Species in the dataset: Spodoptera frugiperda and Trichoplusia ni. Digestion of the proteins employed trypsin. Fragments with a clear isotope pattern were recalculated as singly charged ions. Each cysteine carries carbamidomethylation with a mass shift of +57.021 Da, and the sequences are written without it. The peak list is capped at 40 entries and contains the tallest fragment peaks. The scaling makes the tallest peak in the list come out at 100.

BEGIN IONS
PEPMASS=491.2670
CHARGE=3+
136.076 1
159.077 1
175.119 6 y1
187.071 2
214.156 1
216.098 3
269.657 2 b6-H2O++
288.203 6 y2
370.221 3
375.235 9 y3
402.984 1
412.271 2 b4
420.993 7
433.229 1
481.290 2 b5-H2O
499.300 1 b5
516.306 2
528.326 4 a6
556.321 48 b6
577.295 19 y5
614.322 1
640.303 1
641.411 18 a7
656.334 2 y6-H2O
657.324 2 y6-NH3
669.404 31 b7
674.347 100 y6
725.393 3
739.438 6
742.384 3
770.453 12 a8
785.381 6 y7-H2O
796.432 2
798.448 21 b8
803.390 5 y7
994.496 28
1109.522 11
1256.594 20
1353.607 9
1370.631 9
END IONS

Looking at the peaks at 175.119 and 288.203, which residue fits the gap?
With a residue mass of 113.084, leucine or isoleucine (L/I) matches the gap of 113.084.

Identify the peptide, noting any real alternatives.
1. RAALSGLEPSDSIR, probability 99%